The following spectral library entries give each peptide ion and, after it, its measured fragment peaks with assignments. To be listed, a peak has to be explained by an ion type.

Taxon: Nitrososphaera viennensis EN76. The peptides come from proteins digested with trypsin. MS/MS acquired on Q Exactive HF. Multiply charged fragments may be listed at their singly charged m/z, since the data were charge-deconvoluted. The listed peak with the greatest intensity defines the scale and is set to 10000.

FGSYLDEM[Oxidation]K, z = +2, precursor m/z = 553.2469
84.045   231 imm(E-18)
84.081   639 imm(K-17)
86.097   2711 imm(L/I)
102.055   202 imm(E)
120.081   10000 imm(F)
129.102   1054 y1-18
136.076   1189 imm(Y)
147.113   697 y1
177.102   1522 a2
205.097   2986 b2
223.107   884 SY-28 internal
230.149   372 y2-64
251.102   312 SY internal
274.118   397 b3-18
292.129   876 b3
294.148   758 y2
405.178   300 y3-18
474.219   912 y4-64
538.217   1426 y4
587.302   878 y5-64
651.299   1681 y5
750.365   638 y6-64
814.363   605 y6
837.398   1261 y7-64
894.420   1618 y8-64
901.395   626 y7
940.401   427 y8-18
958.413   1402 y8
Assignment confidence: 0.99

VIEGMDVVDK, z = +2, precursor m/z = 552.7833
84.081   404 imm(K-17)
86.097   8921 imm(L/I)
129.102   636 y1-18
130.086   195 y1-17
147.113   712 y1
185.165   10000 a2
187.107   209 DV-28 internal
213.159   2786 b2
215.102   198 DV internal
215.139   1028 IE-28 internal
243.134   408 IE internal
262.139   1031 y2
304.095   249 GMD internal
342.202   172 b3
361.207   1556 y3
403.163   473 GMDV internal
433.138   567 EGMD internal
460.278   1288 y4
575.303   543 y5
706.340   332 y6
763.363   2949 y7
874.394   1722 y8-18
892.407   6147 y8
1005.490   812 y9
Assignment confidence: 0.99

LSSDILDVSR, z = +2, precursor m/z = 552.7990
86.097   10000 imm(L/I)
173.128   2272 a2
175.118   480 y1
183.113   381 b2-18
201.123   1742 b2
262.151   309 y2
290.097   474 SSD internal
316.150   257 SDI internal
361.218   1921 y3
385.170   364 b4-18
403.181   1417 b4
476.246   1932 y4
589.330   4460 y5
702.413   2095 y6
817.438   1202 y7
904.472   5527 y8
991.503   4016 y9
Assignment confidence: 0.99

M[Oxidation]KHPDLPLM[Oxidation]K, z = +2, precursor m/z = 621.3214
110.072   2807 imm(H)
129.102   5548 y1-18
130.086   1443 y1-17
147.113   2639 y1
212.139   3802 b2-64
230.150   2055 y2-64
258.127   1718 b2-18
276.138   7843 b2
294.148   4765 y2
349.199   2263 b3-64
395.186   4946 b3-18
413.196   3644 b3
418.211   1380 b7(2+)
440.287   2348 y4-64
504.284   4044 y4
553.371   2040 y5-64
617.368   4014 y5
625.274   2095 b5
738.361   2463 b6
765.451   7682 y7-64
829.449   10000 y7
884.499   1952 b8-64
902.511   2262 y8-64
948.500   5137 b8
966.510   7038 y8
1095.527   1298 b9
Assignment confidence: 0.99

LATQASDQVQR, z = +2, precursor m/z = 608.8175
84.045   692 imm(Q-17)
86.097   4836 imm(L/I)
101.071   981 imm(Q)
157.133   2006 a2
175.119   1328 y1
185.128   3137 b2
268.165   543 b3-18
283.140   733 ATQ-18 internal
286.176   632 b3
301.150   1018 ATQ internal
303.177   1133 y2
372.187   390 ATQA internal
402.246   765 y3
530.304   2346 y4
645.331   1649 y5
732.363   6830 y6
803.400   10000 y7
913.447   1686 y8-18
914.432   1274 y8-17
931.457   2311 y8
1014.489   719 y9-18
1032.505   2537 y9
1085.530   1027 y10-18
Assignment confidence: 0.99